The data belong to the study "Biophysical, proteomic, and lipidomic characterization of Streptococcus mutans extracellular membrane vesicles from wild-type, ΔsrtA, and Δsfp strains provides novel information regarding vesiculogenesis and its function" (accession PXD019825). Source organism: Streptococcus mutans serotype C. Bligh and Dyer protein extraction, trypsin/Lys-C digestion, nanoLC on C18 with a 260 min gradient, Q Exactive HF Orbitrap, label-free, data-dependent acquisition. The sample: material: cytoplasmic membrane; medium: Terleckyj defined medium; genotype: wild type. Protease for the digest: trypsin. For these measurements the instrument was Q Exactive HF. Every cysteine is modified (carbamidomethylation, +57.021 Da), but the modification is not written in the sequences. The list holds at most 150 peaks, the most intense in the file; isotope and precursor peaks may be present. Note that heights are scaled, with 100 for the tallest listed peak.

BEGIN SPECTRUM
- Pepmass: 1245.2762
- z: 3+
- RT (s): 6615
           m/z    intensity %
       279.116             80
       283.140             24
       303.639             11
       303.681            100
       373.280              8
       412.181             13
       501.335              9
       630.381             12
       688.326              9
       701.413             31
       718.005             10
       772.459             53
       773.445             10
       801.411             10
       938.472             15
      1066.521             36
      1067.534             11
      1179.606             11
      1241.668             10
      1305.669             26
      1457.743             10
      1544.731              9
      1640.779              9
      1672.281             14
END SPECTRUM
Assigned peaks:
- y_3, 373.280
- y_4, 501.335
- y_5, 630.381
- y_6, 701.413
- y_7, 772.459
- y_12, 1305.669
- b_2, 279.116
- b_12, 1457.743
- y_12-CH4SO, 1241.668
- y_14-NH3, 1544.731
- b_32-H2O 2+, 1672.281
- internal-PNA, 283.140
- internal-PNAE, 412.181
- internal-PNAEYL, 688.326
Sequence: FMLPNAEYLIHQPMGGTGGGTQQSDM[+15.9949]AIAAEQLLK
Estimated confidence: 0.60
Other possibilities: anything else (0.40)
Neutral mass: 3732.807 Da